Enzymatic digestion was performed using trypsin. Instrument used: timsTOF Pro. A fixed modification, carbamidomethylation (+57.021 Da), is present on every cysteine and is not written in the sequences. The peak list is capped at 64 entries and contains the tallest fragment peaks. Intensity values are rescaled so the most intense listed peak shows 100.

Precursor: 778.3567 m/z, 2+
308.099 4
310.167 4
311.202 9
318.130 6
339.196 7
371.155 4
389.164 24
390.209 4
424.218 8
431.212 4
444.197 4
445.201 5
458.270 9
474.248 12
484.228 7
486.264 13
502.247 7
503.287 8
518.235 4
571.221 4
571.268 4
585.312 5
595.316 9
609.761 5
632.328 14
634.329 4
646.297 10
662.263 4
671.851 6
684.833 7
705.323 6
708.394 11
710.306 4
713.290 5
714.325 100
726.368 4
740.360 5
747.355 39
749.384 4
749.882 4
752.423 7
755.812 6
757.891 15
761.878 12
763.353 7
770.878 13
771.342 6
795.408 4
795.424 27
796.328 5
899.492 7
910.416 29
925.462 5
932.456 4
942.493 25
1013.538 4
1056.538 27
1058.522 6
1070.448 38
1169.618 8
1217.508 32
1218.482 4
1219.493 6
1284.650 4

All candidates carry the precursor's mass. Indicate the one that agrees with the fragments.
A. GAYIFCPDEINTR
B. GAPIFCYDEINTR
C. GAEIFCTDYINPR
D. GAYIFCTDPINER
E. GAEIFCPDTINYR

Which one? B, GAPIFCYDEINTR. For the b and y ions, the match counts are 5 for A, 11 for B, 1 for C, 1 for D and 1 for E.

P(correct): 99%
Fragment matches:
| m/z | ion |
|---|---|
| 390.209 | y_3 |
| 503.287 | y_4 |
| 632.328 | y_5 |
| 747.355 | y_6 |
| 910.416 | y_7 |
| 1070.448 | y_8 |
| 1217.508 | y_9 |
| 714.325 | y_11++ |
| 339.196 | b_4 |
| 486.264 | b_5 |
| 646.297 | b_6 |
| 705.323 | y_11-H2O++ |
| 311.202 | a_4 |
| 458.270 | a_5 |
| 518.235 | int(PIFC) |
| 796.328 | int(PIFCYD) |